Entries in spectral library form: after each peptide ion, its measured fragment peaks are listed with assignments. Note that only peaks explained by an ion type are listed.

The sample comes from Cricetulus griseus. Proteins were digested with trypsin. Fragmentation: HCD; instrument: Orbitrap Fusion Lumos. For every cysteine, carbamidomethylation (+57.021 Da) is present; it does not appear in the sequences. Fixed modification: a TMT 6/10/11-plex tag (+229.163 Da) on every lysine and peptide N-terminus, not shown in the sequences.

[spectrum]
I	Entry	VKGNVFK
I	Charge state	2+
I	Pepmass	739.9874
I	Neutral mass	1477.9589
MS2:
230.1702[100] cleaved tag
301.2440[10] a1
329.2390[13] b1
376.2765[32] y1
523.3442[24] y2
575.8710[23] y6++
622.4121[8] y3
628.3972[5] internal KGNV
658.5020[9] a2
686.4962[24] b2
731.4722[8] p-NH3++
736.4563[7] y4
743.5180[6] b3
793.4766[22] y5
829.5687[6] a4
857.5613[32] b4
928.6340[21] a5
956.6288[26] b5
1075.7023[6] a6
1103.6974[15] b6
1150.7332[22] y6
Confidence: 99%

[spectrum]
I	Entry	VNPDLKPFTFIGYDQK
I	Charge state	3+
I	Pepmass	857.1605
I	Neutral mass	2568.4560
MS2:
230.1707[100] cleaved tag
301.2444[20] a1
329.2396[24] b1
346.1775[4] internal PFT
376.2770[15] y1
415.2876[6] a2
443.2823[25] b2
471.3501[6] internal LK
487.3094[7] y2-NH3
504.3361[38] y2
563.3568[17] b6++
619.3625[10] y3
655.3628[34] b4
683.4304[8] internal PDLK
685.4180[6] b8++
735.9417[6] b9++
768.4470[10] b5
782.4261[6] y4
809.4761[5] b10++
839.4482[28] y5
952.5327[11] y6
958.0605[4] y12++
1099.6010[8] y7
1125.7054[6] b6
1200.6477[6] y8
1444.7697[21] y10
Confidence: 99%

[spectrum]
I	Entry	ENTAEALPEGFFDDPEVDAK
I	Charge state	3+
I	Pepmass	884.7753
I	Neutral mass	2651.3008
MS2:
120.0808[26] Imm-F
199.1076[21] internal PE-CO
227.1026[43] internal PE
230.1702[31] cleaved tag
284.1241[32] internal PEG
359.2134[7] b1
376.2762[23] y1
378.1302[7] internal FDD
441.1981[4] internal DPEV
447.3125[64] y2
473.2555[8] b2
546.3101[5] a3
562.3399[37] y3
574.3032[17] b3
645.3403[24] b4
661.4082[21] y4
693.2880[5] internal PEGFFD
746.3877[15] a5
772.4405[5] y5-H2O
774.3831[84] b5
790.4505[9] y5
817.4246[10] a6
827.4106[5] b6-H2O
845.4202[100] b6
887.5034[53] y6
930.5088[10] a7
958.5040[43] b7
1002.5281[8] y7
1117.5557[6] y8
Confidence: 99%

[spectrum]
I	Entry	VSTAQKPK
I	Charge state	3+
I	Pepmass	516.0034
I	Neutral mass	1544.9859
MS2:
230.1704[100] cleaved tag
301.2441[14] a1
329.2394[13] b1
376.2769[15] y1
473.3293[43] y2
537.3411[14] b6++
609.3862[25] y7++
716.4160[9] b5
Confidence: 99%

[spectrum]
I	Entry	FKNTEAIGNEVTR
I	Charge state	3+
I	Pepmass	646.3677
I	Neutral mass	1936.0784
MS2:
175.1190[34] y1
230.1702[100] cleaved tag
259.1402[9] y2-NH3
375.2357[14] y3
377.2391[11] b1
424.7729[11] b3++
475.2969[12] b4++
539.8187[44] b5++
575.3369[51] b6++
631.8786[21] b7++
640.6927[12] p-NH3+++
660.3893[29] b8++
675.3418[37] y6
717.4102[35] b9++
780.9299[15] y12++
781.9315[32] b10++
788.4255[17] y7
859.4623[33] y8
988.5037[14] y9
1089.5513[13] y10
1203.5935[13] y11
Confidence: 99%